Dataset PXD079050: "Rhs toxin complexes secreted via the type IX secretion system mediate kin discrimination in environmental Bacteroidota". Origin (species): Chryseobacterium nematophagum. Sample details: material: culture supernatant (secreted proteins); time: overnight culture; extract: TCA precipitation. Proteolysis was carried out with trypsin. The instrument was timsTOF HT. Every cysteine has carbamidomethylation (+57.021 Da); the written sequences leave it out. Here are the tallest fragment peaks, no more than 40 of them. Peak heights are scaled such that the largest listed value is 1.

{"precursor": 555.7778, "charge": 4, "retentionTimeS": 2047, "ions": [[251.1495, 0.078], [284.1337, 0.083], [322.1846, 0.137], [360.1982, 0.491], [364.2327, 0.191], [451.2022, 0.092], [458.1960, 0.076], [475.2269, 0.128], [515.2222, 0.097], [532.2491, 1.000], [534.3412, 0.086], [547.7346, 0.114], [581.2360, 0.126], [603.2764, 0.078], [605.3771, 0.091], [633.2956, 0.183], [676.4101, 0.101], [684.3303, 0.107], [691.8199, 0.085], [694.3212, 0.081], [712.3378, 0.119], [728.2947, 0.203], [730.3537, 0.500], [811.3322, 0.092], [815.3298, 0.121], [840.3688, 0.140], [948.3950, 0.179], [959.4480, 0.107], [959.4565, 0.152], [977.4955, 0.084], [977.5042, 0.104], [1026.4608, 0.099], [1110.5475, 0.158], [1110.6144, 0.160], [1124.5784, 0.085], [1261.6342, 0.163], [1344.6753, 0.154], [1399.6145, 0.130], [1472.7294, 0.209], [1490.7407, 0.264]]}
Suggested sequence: GLIIHAAADDFHTQPTGN[+0.9840]AGGR
Conf.: confident, 98%
Other contenders: none in contention
Modifications: deamidation on N18
Chemical formula: C95H146N30O32
Calculated mass: 2219.0719 Da
Matched intensity: 67%
Bond coverage: 11 of 21
Protein's organism: Chryseobacterium nematophagum
Precursor neutral mass: 2219.082 Da
Fragment annotation: 251.1495 -> IH internal | 360.1982 -> y4 | 364.2327 -> IIH internal | 458.1960 -> y5-17 | 475.2269 -> y5 | 515.2222 -> y6-17 | 532.2491 -> y6 | 534.3412 -> b5 | 605.3771 -> b6 | 633.2956 -> y7 | 676.4101 -> b7 | 712.3378 -> y8-18 | 730.3537 -> y8 | 959.4565 -> y10 | 977.5042 -> b10 | 1110.5475 -> parent(2+) | 1124.5784 -> b11 | 1261.6342 -> b12 | 1344.6753 -> b13-18 | 1472.7294 -> b14-18 | 1490.7407 -> b14